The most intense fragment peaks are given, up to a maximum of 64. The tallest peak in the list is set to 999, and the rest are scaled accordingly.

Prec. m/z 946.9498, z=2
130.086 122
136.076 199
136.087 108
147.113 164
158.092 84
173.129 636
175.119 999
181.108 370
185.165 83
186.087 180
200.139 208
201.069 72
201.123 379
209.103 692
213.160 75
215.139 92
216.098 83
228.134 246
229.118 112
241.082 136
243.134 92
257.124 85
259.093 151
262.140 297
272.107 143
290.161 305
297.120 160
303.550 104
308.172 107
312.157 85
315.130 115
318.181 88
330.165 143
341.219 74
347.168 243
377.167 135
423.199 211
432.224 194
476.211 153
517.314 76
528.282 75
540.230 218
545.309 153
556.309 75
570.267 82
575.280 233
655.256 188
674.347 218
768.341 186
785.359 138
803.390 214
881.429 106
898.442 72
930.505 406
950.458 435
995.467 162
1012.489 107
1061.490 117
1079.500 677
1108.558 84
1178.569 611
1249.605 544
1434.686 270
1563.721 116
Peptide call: HAVDFSQINILDYDDK (prob. 0.90)
Elemental formula: C84H125N21O29
Theoretical neutral mass: 1891.8952 Da
Error: -5.4 ppm
Cleavages seen: 13 of 15
Order not fixed by the main ion series: H1-A2, S6-Q7
Ion assignments:
y1-NH3	130.086
immonium Y	136.076
y1	147.113
a2	181.108
b2	209.103
y2	262.140
b3-H2O	290.161
b3	308.172
int. INI	341.219
y3	377.167
b4	423.199
y4	540.230
b5	570.267
y5	655.256
y6	768.341
b7	785.359
y7	881.429
b8	898.442
y8	995.467
b9	1012.489
y9	1108.558
Apparently also in the isolation window: SLEEGQAVEFEVVEGDR/2 at m/z 946.95, with y1 175.119, b2 201.123, b3 330.165, y3 347.168, y4 476.211, y5 575.280, y6 674.347, y7 803.390, y8 950.458, y9 1079.500, y10 1178.569, y11 1249.605, y13 1434.686, y14 1563.721

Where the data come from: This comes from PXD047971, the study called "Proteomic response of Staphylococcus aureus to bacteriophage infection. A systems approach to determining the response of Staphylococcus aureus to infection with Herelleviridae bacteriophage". The sample material stems from Staphylococcus aureus. Cells were lysed with lysostaphin and deoxycholate, reduced with TCEP, alkylated with chloroacetamide, precipitated with chloroform-methanol, digested with trypsin and desalted on C18. Analysis was by nanoLC reversed-phase C18 on a Q Exactive HF-X with nano-ESI. The protease used was trypsin.